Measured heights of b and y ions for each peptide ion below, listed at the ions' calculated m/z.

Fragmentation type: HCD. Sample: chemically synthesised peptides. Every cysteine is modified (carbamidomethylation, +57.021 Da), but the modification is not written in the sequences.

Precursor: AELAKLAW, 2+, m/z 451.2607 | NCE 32
201.087 [100] <b_2>
205.097 [49] <y_1>
276.134 [13] <y_2>
314.171 [14] <b_3>
351.221 [4] <y_6^2>
385.208 [6] <b_4>
389.218 [6] <y_3>
513.303 [3] <b_5>
517.313 [30] <y_4>
588.350 [52] <y_5>
626.387 [15] <b_6>
697.424 [8] <b_7>
701.434 [41] <y_6>
830.477 [4] <y_7>

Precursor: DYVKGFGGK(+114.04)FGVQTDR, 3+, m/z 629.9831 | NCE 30
175.119 [15] <y_1>
260.130 [1] <y_4^2>
279.098 [42] <b_2>
290.146 [4] <y_2>
309.664 [2] <y_5^2>
378.166 [10] <b_3>
391.194 [16] <y_3>
411.709 [8] <y_7^2>
506.261 [2] <b_4>
519.252 [47] <y_4>
532.778 [7] <y_8^2>
533.769 [6] <b_9^2>
561.289 [9] <y_9^2>
563.282 [5] <b_5>
589.799 [5] <y_10^2>
607.304 [3] <b_10^2>
618.321 [20] <y_5>
635.814 [2] <b_11^2>
663.333 [7] <y_11^2>
675.342 [100] <y_6>
685.349 [2] <b_12^2>
691.844 [11] <y_12^2>
710.351 [10] <b_6>
755.892 [30] <y_13^2>
767.372 [4] <b_7>
805.426 [23] <y_14^2>
822.410 [66] <y_7>
824.394 [9] <b_8>
1064.548 [1] <y_8>
1066.532 [6] <b_9>
1121.570 [1] <y_9>
1178.591 [2] <y_10>
1382.681 [1] <y_12>

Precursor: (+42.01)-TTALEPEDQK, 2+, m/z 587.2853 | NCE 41
147.113 [40] <y_1>
245.113 [10] <b_2>
275.171 [37] <y_2>
316.150 [44] <b_3>
373.172 [5] <y_6^2>
390.198 [23] <y_3>
519.241 [8] <y_4>
616.294 [100] <y_5>
745.336 [10] <y_6>
858.420 [11] <y_7>
929.457 [4] <y_8>

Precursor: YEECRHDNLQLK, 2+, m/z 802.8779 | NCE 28
147.113 [5] <y_1>
260.197 [10] <y_2>
293.113 [6] <b_2>
388.255 [8] <y_3>
501.340 [5] <y_4>
552.712 [5] <b_8^2>
592.304 [13] <y_9^2>
609.254 [17] <b_9^2>
615.382 [19] <y_5>
656.825 [17] <y_10^2>
673.283 [100] <b_10^2>
729.825 [65] <b_11^2>
738.288 [8] <b_5>
990.373 [21] <b_7>
1104.416 [6] <b_8>
1217.500 [10] <b_9>
1345.559 [18] <b_10>

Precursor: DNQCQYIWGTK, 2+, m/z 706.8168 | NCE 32
147.113 [17] <y_1>
230.077 [28] <b_2>
248.160 [15] <y_2>
305.182 [68] <y_3>
358.136 [21] <b_3>
491.261 [100] <y_4>
518.166 [10] <b_4>
528.253 [2] <y_8^2>
592.282 [1] <y_9^2>
604.345 [34] <y_5>
646.225 [2] <b_5>
767.409 [36] <y_6>
809.288 [4] <b_6>
895.467 [23] <y_7>
1055.498 [31] <y_8>
1183.556 [5] <y_9>

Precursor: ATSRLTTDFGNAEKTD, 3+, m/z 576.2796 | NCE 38
134.045 [13] <y_1>
173.092 [15] <b_2>
235.092 [7] <y_2>
315.682 [1] <b_6^2>
339.159 [2] <y_6^2>
363.187 [40] <y_3>
416.225 [13] <b_4>
423.719 [3] <b_8^2>
492.230 [15] <y_4>
529.309 [6] <b_5>
563.267 [18] <y_5>
618.304 [2] <b_12^2>
630.357 [12] <b_6>
677.310 [8] <y_6>
731.405 [6] <b_7>
734.332 [17] <y_7>
846.432 [100] <b_8>
881.400 [3] <y_8>
993.500 [5] <b_9>
1050.521 [11] <b_10>
1164.564 [4] <b_11>
1364.644 [1] <b_13>

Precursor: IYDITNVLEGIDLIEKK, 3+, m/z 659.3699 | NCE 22
275.208 [1] <y_2>
277.155 [22] <b_2>
392.182 [7] <b_3>
505.266 [2] <b_4>
685.898 [3] <y_12^2>
736.422 [15] <y_13^2>
792.964 [10] <y_14^2>
850.477 [100] <y_15^2>
915.551 [1] <y_8>
932.009 [27] <y_16^2>
932.509 [26] <b_8>

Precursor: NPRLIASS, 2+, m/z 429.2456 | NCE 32
106.050 [56] <y_1>
193.082 [67] <y_2>
241.148 [7] <b_4^2>
264.119 [5] <y_3>
297.690 [6] <b_5^2>
333.208 [5] <b_6^2>
368.204 [28] <b_3>
481.288 [66] <b_4>
594.372 [80] <b_5>
646.388 [6] <y_6>
665.409 [100] <b_6>
743.441 [10] <y_7>
752.441 [23] <b_7>

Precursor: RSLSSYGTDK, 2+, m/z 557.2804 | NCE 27
147.113 [60] <y_1>
262.140 [45] <y_2>
357.224 [5] <b_3>
363.187 [14] <y_3>
376.190 [2] <b_7^2>
420.209 [22] <y_4>
426.714 [3] <b_8^2>
444.257 [5] <b_4>
531.289 [15] <b_5>
583.272 [9] <y_5>
670.304 [5] <y_6>
694.352 [32] <b_6>
751.373 [28] <b_7>
757.336 [5] <y_7>
852.421 [40] <b_8>
870.420 [4] <y_8>
957.452 [10] <y_9>
967.448 [100] <b_9>

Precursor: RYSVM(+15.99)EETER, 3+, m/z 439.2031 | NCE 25
175.119 [10] <y_1>
253.640 [2] <b_4^2>
304.162 [5] <y_2>
320.172 [5] <b_2>
327.157 [14] <b_5^2>
391.679 [3] <b_6^2>
405.209 [41] <y_3>
405.669 [11] <y_6^2>
407.204 [19] <b_3>
506.272 [100] <b_4>
534.252 [26] <y_4>
653.308 [16] <b_5>
663.294 [51] <y_5>
782.350 [9] <b_6>
810.330 [7] <y_6>

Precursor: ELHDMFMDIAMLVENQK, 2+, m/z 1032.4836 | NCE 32
147.113 [23] <y_1>
275.171 [32] <y_2>
380.193 [93] <b_3>
389.214 [77] <y_3>
495.220 [100] <b_4>
518.257 [98] <y_4>
602.262 [9] <b_10^2>
617.325 [66] <y_5>
626.260 [52] <b_5>
730.409 [48] <y_6>
773.329 [61] <b_6>
861.450 [48] <y_7>
904.369 [25] <b_7>
911.420 [68] <y_15^2>
932.487 [59] <y_8>
1019.396 [52] <b_8>
1045.571 [34] <y_9>
1132.480 [34] <b_9>
1160.598 [30] <y_10>
1203.517 [43] <b_10>
1291.638 [50] <y_11>
1334.558 [14] <b_11>
1438.707 [32] <y_12>
1684.774 [11] <y_14>

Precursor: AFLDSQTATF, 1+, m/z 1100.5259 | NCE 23
219.113 [4] <b_2>
267.134 [1] <y_2>
332.197 [4] <b_3>
439.219 [3] <y_4>
447.224 [14] <b_4>
534.256 [9] <b_5>
567.277 [15] <y_5>
654.309 [13] <y_6>
662.314 [51] <b_6>
763.362 [71] <b_7>
769.336 [5] <y_7>
834.399 [100] <b_8>
882.420 [13] <y_8>
935.447 [79] <b_9>

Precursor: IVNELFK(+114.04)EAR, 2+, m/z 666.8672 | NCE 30
175.119 [11] <y_1>
213.160 [25] <b_2>
246.156 [13] <y_2>
327.203 [13] <b_3>
375.199 [14] <y_3>
382.706 [2] <y_5^2>
439.248 [4] <y_6^2>
456.245 [17] <b_4>
503.769 [5] <y_7^2>
560.791 [15] <y_8^2>
569.329 [4] <b_5>
610.325 [11] <y_9^2>
617.337 [30] <y_4>
716.398 [1] <b_6>
764.405 [71] <y_5>
877.489 [51] <y_6>
958.536 [1] <b_7>
1006.532 [31] <y_7>
1120.575 [100] <y_8>
1219.643 [11] <y_9>